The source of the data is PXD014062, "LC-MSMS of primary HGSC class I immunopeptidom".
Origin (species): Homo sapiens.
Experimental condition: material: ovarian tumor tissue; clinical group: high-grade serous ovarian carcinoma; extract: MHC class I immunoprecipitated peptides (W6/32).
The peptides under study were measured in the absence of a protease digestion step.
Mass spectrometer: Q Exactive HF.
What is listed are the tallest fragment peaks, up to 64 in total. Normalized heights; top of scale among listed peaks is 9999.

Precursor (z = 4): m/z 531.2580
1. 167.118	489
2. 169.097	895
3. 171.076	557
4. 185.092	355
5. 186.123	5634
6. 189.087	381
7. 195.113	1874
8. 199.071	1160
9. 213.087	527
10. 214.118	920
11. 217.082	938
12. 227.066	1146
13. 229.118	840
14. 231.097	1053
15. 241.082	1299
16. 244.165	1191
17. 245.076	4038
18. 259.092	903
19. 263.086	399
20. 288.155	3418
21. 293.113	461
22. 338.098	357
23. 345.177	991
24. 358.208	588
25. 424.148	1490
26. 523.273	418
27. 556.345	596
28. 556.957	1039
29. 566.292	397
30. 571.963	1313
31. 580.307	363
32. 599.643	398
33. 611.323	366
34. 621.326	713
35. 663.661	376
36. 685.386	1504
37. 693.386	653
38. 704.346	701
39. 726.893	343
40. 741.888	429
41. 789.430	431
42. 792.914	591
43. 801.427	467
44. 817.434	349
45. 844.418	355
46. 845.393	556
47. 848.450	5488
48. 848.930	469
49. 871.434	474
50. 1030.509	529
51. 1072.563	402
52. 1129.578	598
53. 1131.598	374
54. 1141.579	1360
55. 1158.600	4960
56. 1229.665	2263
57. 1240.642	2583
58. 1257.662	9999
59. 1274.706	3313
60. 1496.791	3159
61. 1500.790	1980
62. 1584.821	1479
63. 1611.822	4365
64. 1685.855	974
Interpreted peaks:
- y2 +ED, 263.09
- b2 +KG, 186.12
- b9, 1158.60
- b10 +V, 1257.66
- b11^2 +K, 693.39
- b12 +D, 1500.79
- b13^2 +T, 801.43
- b16^3 +EEE, 663.66
- y2-H2O, 245.08
- b2-NH3, 169.10
- b5-H2O, 611.32
- b9-NH3, 1141.58
- b10-NH3, 1240.64
- b12-H2O^2, 741.89
- b13-NH3, 1584.82
- b13-NH3^2, 792.91
- internal DT-CO, 189.09
- internal DT-H2O, 199.07
- internal TE-H2O, 213.09
- internal DT, 217.08
- internal EV, 229.12
- internal TE, 231.10
- internal EE-H2O, 241.08
- internal EE, 259.09
- internal KDT, 345.18
Best candidate: KGKWERPFEVKDTEEED, probability 99%
Modified residues: none | Formula: C93H140N24O33 | Theoretical neutral mass: 2121.0015 Da | Error: +0.7 ppm | Intensity explained: 50% | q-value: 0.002 | Protein match: Alpha-1-antitrypsin (SERPINA1, P01009) | Taxon: Homo sapiens | Measured neutral mass: 2121.003 Da | Order not fixed by the main ion series: K1-G2, K3-E9